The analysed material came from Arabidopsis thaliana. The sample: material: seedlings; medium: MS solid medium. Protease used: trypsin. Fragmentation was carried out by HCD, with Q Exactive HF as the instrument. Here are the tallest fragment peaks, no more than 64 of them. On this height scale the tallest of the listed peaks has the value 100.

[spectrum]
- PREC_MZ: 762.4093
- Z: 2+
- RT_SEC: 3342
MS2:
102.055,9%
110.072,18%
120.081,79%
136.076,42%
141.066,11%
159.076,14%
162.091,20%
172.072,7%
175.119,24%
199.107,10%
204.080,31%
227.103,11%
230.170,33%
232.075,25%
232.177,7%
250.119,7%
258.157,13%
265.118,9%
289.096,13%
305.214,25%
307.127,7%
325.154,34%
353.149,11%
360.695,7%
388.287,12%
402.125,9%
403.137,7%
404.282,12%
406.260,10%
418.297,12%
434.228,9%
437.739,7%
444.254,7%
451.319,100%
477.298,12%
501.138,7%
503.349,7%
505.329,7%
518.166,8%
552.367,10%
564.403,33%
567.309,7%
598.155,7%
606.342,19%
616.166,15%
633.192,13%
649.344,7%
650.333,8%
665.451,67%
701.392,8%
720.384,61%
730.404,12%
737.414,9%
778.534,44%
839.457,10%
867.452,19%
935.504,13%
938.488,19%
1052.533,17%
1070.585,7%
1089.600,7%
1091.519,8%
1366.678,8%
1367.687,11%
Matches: {"C(cam)AGNDDIITIK(tmtpro)": 0.99}
Mods: carbamidomethylation on C1 and a TMTpro tag on K11; Elemental formula: C58[13C]7H111N15[15N]2O22S; Theoretical neutral mass: 1522.7986 Da; Share of listed intensity explained: 35%; Bond coverage: 9 of 10; Precursor neutral mass: 1522.804 Da
Marked peaks: 204.080 = a2, 232.075 = b2, 289.096 = b3, 305.214 = tag ion, 402.125 = internal-GNDD, 403.137 = b4, 451.319 = y1, 501.138 = b5-NH3, 518.166 = b5, 564.403 = y2, 616.166 = b6-NH3, 633.192 = b6, 665.451 = y3, 778.534 = y4